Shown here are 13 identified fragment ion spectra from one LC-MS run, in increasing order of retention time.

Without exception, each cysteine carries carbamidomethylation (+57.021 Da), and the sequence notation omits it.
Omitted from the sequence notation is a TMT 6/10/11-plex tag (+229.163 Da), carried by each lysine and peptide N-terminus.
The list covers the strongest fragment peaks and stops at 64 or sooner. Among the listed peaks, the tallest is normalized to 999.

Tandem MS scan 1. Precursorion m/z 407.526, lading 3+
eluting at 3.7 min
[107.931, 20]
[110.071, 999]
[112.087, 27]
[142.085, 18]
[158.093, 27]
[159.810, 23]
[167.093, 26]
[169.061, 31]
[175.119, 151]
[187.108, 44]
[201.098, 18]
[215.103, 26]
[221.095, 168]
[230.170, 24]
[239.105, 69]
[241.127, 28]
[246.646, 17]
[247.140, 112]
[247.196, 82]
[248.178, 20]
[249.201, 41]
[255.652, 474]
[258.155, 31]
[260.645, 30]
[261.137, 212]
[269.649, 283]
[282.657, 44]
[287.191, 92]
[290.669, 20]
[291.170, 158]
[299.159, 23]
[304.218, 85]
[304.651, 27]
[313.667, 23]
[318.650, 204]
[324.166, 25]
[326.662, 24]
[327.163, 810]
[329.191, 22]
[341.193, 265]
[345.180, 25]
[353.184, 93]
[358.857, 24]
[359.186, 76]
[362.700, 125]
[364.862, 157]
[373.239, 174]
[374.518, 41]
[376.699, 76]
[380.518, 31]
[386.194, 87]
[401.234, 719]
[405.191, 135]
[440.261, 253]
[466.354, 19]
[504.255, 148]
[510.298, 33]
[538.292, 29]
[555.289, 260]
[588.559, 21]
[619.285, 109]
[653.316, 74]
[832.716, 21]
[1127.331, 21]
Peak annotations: y1 +R 175.119, b1 +G 287.191, b2 +N 401.234, b3 +H 538.292, b3^2+ 269.649, b4 +D 653.316, b4^2+ 327.163, b5^2+ +V 376.699, y1-NH3 158.093, y2-CH4SO 258.155, y3-CH4SO 405.191, y5-CH4SO 619.285, b3-H2O^2+ 260.645, b3-NH3^2+ 261.137, b4-NH3^2+ 318.650, a2 373.239, a3 510.298, prec-CH4SO^3+ 386.194, DV-CO internal 187.108, DV internal 215.103, H immonium 110.071, R-NH3 immonium 112.087, cleaved tag 230.170
Peptide call: GNHDVM[Oxidation]M[Oxidation]R (85%) or anything else (15%)
Explained intensity: 58%

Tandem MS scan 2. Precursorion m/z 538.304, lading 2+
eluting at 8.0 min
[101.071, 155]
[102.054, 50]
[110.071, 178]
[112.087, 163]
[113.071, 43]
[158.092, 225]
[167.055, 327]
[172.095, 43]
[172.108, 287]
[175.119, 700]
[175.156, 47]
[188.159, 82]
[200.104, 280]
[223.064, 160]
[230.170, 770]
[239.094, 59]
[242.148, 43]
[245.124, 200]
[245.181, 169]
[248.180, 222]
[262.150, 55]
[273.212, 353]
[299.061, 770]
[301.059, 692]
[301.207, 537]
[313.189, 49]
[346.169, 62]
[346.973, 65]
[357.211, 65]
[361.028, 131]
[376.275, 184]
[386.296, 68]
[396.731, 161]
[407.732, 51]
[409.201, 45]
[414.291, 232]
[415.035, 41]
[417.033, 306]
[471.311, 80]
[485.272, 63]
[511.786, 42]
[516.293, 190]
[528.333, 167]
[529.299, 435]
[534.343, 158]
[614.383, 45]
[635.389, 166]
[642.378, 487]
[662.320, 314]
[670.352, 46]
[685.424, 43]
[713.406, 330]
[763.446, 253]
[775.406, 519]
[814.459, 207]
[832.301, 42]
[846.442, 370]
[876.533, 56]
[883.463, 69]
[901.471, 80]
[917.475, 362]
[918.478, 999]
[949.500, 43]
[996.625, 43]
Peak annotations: y1 +R 175.119, y2 +S 262.150, y7 662.320, y8 +L 775.406, b1 +A 301.207, b2 +L 414.291, b3 +G 471.311, b4 +G 528.333, b5 +N 642.378, b6 +A 713.406, b7 +T 814.459, y1-NH3 158.092, y2-NH3 245.124, y3-NH3 346.169, a1 273.212, a2 386.296, a5 614.383, prec-H2O^2+ 529.299, R-NH3 immonium 112.087, cleaved tag 230.170
Peptide call: ALGGNATSR (99%)
Explained intensity: 43%

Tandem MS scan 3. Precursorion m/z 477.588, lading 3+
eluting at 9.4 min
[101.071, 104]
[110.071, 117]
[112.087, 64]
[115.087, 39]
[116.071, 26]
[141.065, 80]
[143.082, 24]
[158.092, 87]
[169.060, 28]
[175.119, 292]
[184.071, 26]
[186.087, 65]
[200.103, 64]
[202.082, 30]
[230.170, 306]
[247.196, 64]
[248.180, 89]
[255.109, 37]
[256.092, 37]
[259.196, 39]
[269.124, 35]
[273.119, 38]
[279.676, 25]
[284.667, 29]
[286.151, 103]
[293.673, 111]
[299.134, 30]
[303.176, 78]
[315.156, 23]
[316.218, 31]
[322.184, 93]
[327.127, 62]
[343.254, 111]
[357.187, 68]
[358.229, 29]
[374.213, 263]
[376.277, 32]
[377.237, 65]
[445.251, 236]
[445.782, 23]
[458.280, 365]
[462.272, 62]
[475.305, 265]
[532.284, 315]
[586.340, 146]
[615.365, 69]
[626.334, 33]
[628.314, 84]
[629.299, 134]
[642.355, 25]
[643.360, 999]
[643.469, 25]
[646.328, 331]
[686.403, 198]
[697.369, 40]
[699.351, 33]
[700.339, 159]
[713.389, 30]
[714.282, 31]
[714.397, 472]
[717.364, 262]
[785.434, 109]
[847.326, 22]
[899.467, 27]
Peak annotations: y1 +R 175.119, y2 +Q 303.176, y3 +A 374.213, y4 +A 445.251, y5 +S 532.284, y6 +N 646.328, y7 +A 717.364, b1 +L 343.254, b2 +D 458.280, b3 +Q 586.340, b4 +G 643.360, b5 +A 714.397, b6 +A 785.434, y1-NH3 158.092, y2-NH3 286.151, y3-NH3 357.187, y6-H2O 628.314, y6-NH3 629.299, y6-NH3^2+ 315.156, y7-H2O 699.351, y7-NH3 700.339, b4-NH3 626.334, b5-NH3 697.369, a4 615.365, a5 686.403, AA-CO internal 115.087, AA internal 143.082, NS-H2O internal 184.071, QG internal 186.087, AQ internal 200.103, NS internal 202.082, ANS-H2O internal 255.109, ANS internal 273.119, Q immonium 101.071, R-NH3 immonium 112.087, cleaved tag 230.170
Peptide call: LDQGAANSAAQR (99%)
Explained intensity: 79%

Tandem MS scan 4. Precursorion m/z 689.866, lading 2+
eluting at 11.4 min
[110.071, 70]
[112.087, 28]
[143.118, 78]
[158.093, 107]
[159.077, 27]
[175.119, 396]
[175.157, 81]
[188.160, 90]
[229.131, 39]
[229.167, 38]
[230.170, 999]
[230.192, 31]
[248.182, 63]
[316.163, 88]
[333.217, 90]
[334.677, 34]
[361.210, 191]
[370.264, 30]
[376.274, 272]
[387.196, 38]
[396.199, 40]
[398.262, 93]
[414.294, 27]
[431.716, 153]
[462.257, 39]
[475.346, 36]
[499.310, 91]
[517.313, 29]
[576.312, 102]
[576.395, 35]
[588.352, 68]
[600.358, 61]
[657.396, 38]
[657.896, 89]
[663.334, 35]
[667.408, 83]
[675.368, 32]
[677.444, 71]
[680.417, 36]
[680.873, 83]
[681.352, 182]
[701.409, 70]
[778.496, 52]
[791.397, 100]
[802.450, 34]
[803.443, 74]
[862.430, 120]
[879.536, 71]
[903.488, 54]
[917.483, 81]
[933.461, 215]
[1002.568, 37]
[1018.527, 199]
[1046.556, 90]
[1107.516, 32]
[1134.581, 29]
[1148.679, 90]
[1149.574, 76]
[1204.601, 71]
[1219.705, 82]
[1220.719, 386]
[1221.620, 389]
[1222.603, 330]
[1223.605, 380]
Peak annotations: y1 +R 175.119, y5 517.313, y6 +A 588.352, y8 +SQ 803.443, y9 +N 917.483, y10 +T 1018.527, b1 +M 361.210, b2 +T 462.257, b3 +N 576.312, b4 +S 663.334, b5 +Q 791.397, b6 +A 862.430, b7 +A 933.461, b8 +I 1046.556, b10 +SA 1204.601, y1-NH3 158.093, y2-NH3 229.131, y3-NH3 316.163, a1 333.217, prec-H2O^2+ 680.873, prec-NH3^2+ 681.352, R-NH3 immonium 112.087, cleaved tag 230.170
Peptide call: MTNSQAAISAR (99%)
Explained intensity: 47%

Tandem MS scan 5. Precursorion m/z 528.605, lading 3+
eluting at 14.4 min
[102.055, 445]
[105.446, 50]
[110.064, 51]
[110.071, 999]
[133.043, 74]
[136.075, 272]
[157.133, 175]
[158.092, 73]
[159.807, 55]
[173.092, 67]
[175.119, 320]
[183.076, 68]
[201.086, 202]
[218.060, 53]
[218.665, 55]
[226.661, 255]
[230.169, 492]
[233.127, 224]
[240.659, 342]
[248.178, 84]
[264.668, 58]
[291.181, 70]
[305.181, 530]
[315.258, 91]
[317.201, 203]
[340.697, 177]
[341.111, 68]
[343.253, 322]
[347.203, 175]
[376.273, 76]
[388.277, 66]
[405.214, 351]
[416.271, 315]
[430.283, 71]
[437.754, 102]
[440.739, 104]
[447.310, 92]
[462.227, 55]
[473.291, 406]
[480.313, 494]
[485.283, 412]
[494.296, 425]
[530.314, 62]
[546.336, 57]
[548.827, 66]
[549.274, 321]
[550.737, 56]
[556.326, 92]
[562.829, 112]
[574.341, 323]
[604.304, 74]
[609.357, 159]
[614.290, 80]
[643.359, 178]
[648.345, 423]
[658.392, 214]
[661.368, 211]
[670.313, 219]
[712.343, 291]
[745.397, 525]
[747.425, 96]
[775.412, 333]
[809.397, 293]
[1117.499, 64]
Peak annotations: y1 +R 175.119, y4 +NM[Oxidation]I 549.274, y5 +Y 712.343, y6 +P 809.397, y7^2+ +N 462.227, b1 +S 317.201, b2 +V 416.271, b3 +G 473.291, b4 +T 574.341, b5 +S 661.368, b6 +N 775.412, y1-NH3 158.092, y4-CH4SO 485.283, y5-CH4SO 648.345, y6-CH4SO 745.397, b4-H2O 556.326, b5-H2O 643.359, a2 388.277, Y immonium 136.075, cleaved tag 230.169
Peptide call: SVGTSNPYNM[Oxidation]IR (99%)
Explained intensity: 42%

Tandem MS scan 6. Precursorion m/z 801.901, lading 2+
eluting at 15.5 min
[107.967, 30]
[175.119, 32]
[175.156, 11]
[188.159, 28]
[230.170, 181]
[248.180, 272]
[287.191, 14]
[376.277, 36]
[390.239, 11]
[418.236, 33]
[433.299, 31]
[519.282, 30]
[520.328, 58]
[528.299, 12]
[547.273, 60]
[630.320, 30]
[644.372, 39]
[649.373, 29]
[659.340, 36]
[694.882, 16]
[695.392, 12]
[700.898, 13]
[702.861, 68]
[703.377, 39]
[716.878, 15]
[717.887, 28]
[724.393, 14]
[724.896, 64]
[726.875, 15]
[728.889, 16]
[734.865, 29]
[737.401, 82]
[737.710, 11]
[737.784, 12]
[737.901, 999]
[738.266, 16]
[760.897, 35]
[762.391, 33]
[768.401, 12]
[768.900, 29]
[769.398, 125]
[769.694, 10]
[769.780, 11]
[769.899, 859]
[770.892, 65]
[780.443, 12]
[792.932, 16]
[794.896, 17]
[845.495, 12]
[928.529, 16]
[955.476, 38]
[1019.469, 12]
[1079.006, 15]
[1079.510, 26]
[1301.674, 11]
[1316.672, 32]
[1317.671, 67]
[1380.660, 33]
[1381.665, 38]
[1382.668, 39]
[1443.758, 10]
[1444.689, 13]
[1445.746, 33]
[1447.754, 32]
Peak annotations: y1 +K 376.277, y2 +G 433.299, y3 +S 520.328, y4 +E 649.373, b1 +G 287.191, b2 +M 418.236, b3 +E 547.273, y6-CH4SO 845.495, b7-CH4SO 1019.469, a2 390.239, a3 519.282, prec-CH4SO^2+ 769.899, cleaved tag 230.170
Peptide call: GMEM[Oxidation]M[Oxidation]LESGK (90%)
Explained intensity: 34%

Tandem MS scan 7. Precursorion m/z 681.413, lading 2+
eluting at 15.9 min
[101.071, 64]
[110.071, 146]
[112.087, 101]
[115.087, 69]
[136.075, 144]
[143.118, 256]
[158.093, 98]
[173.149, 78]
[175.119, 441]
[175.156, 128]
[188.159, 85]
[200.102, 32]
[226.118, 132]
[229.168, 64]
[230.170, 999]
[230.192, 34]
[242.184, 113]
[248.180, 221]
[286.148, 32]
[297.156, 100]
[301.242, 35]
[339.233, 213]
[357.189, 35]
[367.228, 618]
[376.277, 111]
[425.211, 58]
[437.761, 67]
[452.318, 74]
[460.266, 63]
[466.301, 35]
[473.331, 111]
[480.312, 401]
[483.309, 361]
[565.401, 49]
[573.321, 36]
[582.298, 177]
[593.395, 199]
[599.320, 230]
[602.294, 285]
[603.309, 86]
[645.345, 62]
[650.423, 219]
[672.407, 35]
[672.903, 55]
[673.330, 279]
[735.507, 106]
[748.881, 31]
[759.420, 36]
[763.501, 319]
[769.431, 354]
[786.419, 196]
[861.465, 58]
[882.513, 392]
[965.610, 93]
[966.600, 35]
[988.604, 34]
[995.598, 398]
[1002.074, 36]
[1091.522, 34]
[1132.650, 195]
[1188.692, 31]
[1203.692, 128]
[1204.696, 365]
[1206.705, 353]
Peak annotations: y1 +R 175.119, y5 599.320, y7 +GL 769.431, y8 +I 882.513, y9 +L 995.598, b1 +H 367.228, b2 +L 480.312, b3 +I 593.395, b4 +G 650.423, b5 +L 763.501, b7 +PQ 988.604, y1-NH3 158.093, y2-NH3 286.148, y3-NH3 357.189, y5-NH3 582.298, a1 339.233, a2 452.318, a3 565.401, a5 735.507, prec-H2O^2+ 672.407, prec-NH3^2+ 672.903, QA internal 200.102, PQ internal 226.118, PQA internal 297.156, PQAQ internal 425.211, Q immonium 101.071, H immonium 110.071, R-NH3 immonium 112.087, cleaved tag 230.170
Peptide call: HLIGLPQAQR (99%)
Explained intensity: 59%

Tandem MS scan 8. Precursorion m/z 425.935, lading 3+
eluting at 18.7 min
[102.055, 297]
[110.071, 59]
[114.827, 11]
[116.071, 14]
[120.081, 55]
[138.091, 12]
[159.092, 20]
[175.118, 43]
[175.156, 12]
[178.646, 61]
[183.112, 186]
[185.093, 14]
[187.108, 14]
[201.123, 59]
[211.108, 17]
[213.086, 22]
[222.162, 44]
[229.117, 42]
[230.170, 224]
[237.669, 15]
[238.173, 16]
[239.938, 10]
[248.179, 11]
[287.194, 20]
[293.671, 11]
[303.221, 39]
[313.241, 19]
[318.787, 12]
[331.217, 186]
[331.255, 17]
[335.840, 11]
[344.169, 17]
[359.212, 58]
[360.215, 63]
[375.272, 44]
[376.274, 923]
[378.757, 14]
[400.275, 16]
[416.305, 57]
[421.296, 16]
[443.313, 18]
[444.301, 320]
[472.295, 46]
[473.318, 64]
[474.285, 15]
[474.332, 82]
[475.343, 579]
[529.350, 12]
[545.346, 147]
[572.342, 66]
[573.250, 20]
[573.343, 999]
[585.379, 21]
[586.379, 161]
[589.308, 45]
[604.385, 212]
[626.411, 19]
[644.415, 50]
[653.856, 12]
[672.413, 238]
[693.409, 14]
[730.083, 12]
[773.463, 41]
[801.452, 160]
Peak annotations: y1 +K 376.274, y2 +V 475.343, y2^2+ 238.173, y3 +E 604.385, b1 +T 331.217, b2 +L 444.301, b3 +E 573.343, b4 +V 672.413, b5 +E 801.452, y3-H2O 586.379, a1 303.221, a2 416.305, a3 545.346, a4 644.415, a5 773.463, EV-CO internal 201.123, EV-H2O internal 211.108, EV internal 229.117, E immonium 102.055, cleaved tag 230.170
Peptide call: TLEVEVK (99%)
Explained intensity: 78%

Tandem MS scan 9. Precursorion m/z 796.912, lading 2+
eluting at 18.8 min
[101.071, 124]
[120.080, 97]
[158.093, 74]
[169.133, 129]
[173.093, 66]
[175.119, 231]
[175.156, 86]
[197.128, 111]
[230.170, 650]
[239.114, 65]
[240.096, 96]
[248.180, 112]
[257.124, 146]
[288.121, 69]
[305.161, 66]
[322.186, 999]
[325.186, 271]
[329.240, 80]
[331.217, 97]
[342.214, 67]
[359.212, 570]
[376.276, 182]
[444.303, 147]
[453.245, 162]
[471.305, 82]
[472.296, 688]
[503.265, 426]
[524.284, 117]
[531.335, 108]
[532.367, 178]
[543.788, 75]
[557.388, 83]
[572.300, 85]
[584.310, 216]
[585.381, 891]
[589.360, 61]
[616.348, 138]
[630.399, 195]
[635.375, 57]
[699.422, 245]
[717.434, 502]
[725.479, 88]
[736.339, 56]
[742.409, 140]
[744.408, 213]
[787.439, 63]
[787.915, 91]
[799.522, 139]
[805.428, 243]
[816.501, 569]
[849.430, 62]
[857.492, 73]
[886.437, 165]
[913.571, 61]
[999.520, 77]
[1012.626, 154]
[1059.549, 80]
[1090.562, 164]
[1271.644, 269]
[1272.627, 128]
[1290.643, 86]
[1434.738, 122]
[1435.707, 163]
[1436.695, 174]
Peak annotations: y1 +R 175.119, y2 +F 322.186, y7 736.339, y10 +IQL 1090.562, b3 +GTD 503.265, b4 +I 616.348, b5 +Q 744.408, b6 +L 857.492, b11 1271.644, y1-NH3 158.093, y2-NH3 305.161, prec-H2O^2+ 787.915, Q immonium 101.071, F immonium 120.080, cleaved tag 230.170
Peptide call: GTDIQLGGNADFR (98%)
Explained intensity: 30%

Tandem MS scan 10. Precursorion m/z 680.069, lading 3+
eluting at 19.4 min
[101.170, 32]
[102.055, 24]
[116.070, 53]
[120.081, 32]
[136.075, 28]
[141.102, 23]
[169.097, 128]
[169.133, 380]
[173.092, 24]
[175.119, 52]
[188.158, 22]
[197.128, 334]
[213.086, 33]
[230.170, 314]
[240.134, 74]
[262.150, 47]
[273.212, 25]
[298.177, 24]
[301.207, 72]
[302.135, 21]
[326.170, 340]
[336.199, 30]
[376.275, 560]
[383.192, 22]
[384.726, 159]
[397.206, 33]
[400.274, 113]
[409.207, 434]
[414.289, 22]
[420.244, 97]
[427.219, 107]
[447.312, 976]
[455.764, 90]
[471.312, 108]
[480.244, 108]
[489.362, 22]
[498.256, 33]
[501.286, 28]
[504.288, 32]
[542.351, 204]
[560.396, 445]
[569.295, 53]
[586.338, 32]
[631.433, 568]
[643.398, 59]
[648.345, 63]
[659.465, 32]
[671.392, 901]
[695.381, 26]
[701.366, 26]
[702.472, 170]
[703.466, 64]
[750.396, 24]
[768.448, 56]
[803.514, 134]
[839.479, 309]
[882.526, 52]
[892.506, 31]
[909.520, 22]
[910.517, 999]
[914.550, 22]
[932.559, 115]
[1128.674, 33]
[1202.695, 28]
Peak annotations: y1 +K 376.275, y2 +A 447.312, y3 +I 560.396, y4 +A 631.433, y5 +A 702.472, y6 +T 803.514, y7 +E 932.559, y9 +PV 1128.674, b1 +A 301.207, b2 +V 400.274, b3 +A 471.312, b4 +A 542.351, b5 +E 671.392, b6 +P 768.448, b7 +A 839.479, b8 +A 910.517, y7-H2O 914.550, b8-H2O 892.506, a1 273.212, a5 643.398, a8 882.526, PA-CO internal 141.102, PA internal 169.097, PV-CO internal 169.133, TA internal 173.092, PV internal 197.128, PAA internal 240.134, ETA internal 302.135, PVE internal 326.170, APVE internal 397.206, PVET internal 427.219, PVETA internal 498.256, PVETAA internal 569.295, E immonium 102.055, cleaved tag 230.170
Peptide call: AVAAEPAAPVETAAIAK (99%)
Explained intensity: 82%

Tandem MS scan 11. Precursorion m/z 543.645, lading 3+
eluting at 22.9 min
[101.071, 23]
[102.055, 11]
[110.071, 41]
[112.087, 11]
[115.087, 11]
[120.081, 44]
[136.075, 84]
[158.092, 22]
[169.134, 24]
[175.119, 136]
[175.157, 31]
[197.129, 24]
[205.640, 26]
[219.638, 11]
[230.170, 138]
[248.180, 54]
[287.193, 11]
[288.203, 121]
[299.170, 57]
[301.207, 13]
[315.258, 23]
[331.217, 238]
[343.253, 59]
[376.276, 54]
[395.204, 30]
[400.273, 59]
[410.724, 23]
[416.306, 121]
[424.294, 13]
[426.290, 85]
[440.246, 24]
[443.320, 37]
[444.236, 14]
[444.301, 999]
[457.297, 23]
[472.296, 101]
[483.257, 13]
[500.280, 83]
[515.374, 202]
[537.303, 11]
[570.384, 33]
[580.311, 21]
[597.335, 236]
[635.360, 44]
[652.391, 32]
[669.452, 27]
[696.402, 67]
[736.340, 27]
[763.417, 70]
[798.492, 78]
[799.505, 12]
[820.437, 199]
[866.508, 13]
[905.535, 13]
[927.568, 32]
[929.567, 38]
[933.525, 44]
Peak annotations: y1 +R 175.119, y4 +PVE 500.280, y5 +P 597.335, y5^2+ 299.170, y6 +V 696.402, y8 +GI 866.508, b1 +L 343.253, b2 +E 472.296, b3 +Y 635.360, b4 +Q 763.417, b5 +G 820.437, b6 +I 933.525, y1-NH3 158.092, y4-NH3 483.257, y5-NH3 580.311, a1 315.258, a2 444.301, VP-CO internal 169.134, VP internal 197.129, Q immonium 101.071, E immonium 102.055, R-NH3 immonium 112.087, Y immonium 136.075, cleaved tag 230.170
Peptide call: LEYQGIVPPVER (99%)
Explained intensity: 61%

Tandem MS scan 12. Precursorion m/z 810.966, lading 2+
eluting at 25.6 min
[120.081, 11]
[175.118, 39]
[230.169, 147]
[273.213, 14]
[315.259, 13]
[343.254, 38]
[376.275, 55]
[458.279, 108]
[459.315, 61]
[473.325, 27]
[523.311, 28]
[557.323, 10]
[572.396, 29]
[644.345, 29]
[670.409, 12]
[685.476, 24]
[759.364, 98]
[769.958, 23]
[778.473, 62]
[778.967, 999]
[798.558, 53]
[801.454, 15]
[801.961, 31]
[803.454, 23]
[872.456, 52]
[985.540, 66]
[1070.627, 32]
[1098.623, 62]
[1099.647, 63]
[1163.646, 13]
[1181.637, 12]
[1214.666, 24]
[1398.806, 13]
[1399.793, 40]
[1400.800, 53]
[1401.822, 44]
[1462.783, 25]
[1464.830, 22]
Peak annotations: y1 +K 376.275, y2 +M[Oxidation] 523.311, y8 1163.646, b1 +L 343.254, b2 +D 458.279, b4 +GE 644.345, b5 +D 759.364, b6 +L 872.456, b7 +L 985.540, b8 +I 1098.623, y2-CH4SO 459.315, y3-CH4SO 572.396, y4-CH4SO 685.476, y8-CH4SO 1099.647, a1 315.259, a8 1070.627, prec-CH4SO^2+ 778.967, prec-H2O^2+ 801.961, cleaved tag 230.169
Peptide call: LDGEDLLIM[Oxidation]K (99%)
Explained intensity: 79%

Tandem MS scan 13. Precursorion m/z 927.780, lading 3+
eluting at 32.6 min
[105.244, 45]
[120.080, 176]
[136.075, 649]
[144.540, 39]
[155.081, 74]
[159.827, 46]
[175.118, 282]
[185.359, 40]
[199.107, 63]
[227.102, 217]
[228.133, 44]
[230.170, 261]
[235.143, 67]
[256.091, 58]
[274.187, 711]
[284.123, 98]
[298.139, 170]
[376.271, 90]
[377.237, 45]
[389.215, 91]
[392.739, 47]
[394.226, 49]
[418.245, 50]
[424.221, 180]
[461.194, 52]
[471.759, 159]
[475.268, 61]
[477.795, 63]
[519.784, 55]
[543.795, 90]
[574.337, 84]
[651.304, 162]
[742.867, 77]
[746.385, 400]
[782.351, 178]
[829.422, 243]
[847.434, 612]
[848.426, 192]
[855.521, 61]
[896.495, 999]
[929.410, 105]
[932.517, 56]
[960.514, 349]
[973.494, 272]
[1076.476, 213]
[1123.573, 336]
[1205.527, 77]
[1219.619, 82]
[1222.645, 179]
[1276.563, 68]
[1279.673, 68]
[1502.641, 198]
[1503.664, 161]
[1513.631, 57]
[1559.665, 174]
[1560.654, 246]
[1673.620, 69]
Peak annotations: y1 +R 175.118, y2 +V 274.187, y3 +D 389.215, y5 +FD 651.304, y6 +M 782.351, y7 +F 929.410, y8 +F 1076.476, y9 +E 1205.527, y10 +A 1276.563, y12 +PE 1502.641, y13 +G 1559.665, b2 +ST 418.245, b3 +G 475.268, b4 +V 574.337, b6 +GD 746.385, b7 +T 847.434, b8 +I 960.514, b9 +Y 1123.573, b10 +V 1222.645, b11 +G 1279.673, b7-H2O 829.422, a8 932.517, GP internal 155.081, PE-CO internal 199.107, PE internal 227.102, GPE internal 284.123, PEA internal 298.139, F immonium 120.080, Y immonium 136.075, cleaved tag 230.170
Peptide call: STGVGDTIYVGPEAEFFMFDDVR (99%)
Explained intensity: 65%

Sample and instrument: Material from Qipengyuania flava was analysed. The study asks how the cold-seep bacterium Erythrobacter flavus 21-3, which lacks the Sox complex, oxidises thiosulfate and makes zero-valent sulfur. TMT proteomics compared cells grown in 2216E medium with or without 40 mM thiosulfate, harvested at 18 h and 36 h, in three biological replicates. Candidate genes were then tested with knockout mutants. Cells lysed in 8 M urea with sonication, reduced, alkylated and digested with trypsin; TMT labelled; high-pH reversed-phase fractionation into 18 fractions; nanoLC-MS/MS on a Q Exactive Plus with an EASY-nLC 1000. The sample: strain: 21-3; genome: CP032228; material: cells; genotype: wild type; medium: 2216E marine broth in artificial seawater. The peptides result from digestion with trypsin. Acquisition: HCD on Q Exactive Plus.